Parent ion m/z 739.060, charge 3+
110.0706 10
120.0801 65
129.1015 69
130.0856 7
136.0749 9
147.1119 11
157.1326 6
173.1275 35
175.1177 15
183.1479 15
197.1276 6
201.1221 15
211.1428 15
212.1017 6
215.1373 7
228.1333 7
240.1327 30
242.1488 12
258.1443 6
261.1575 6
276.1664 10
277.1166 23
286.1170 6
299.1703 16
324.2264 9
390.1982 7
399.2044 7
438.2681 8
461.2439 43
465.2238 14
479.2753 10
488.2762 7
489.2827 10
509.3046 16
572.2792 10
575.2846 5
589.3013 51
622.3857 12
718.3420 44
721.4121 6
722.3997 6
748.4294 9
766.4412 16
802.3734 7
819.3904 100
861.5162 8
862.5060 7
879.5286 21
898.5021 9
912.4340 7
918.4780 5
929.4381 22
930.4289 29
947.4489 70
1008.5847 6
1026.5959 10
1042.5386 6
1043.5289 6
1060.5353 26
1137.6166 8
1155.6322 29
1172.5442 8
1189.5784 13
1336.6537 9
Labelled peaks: y_1 = 175.12, y_2 = 276.17, y_4 = 461.24, y_5 = 589.30, y_6 = 718.34, y_7 = 819.39, y_8 = 947.45, y_9 = 1060.54, y_10 = 1189.58, y_11 = 1336.65, b_2 = 258.14, b_7 = 766.44, b_8 = 879.53, b_9 = 1026.60, b_10 = 1155.63, y_5-NH3 = 572.28, y_7-NH3 = 802.37, y_8-H2O = 929.44, y_8-NH3 = 930.43, y_8-H2O²⁺ = 465.22, y_9-H2O = 1042.54, y_10-NH3 = 1172.54, b_2-H2O = 240.13, b_7-H2O = 748.43, b_8-H2O = 861.52, b_8-NH3 = 862.51, b_9-H2O = 1008.58, b_10-H2O = 1137.62, PI-CO internal = 183.15, PI internal = 211.14, IN internal = 228.13, IQ internal = 242.15, LF internal = 261.16, FE internal = 277.12, INA internal = 299.17, PII internal = 324.23, LFE internal = 390.20, PIIN internal = 438.27, PIINA internal = 509.30, PIINAL internal = 622.39, F immonium = 120.08
Match: EKPIINALFEIQTEQGQTR (confidence 0.99)
Modifications: none | Elemental formula: C97H159N27O32 | Calculated monoisotopic mass: 2214.1644 Da | Backbone bonds with an ion: 12 of 18 | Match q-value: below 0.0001 | Observed mass: 2214.158 Da | Residues whose order the peaks leave open: E1-K2, P3-A7, G16-Q17

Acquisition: The digestion used trypsin. Note that the data were acquired on Orbitrap Exploris 480 with HCD fragmentation.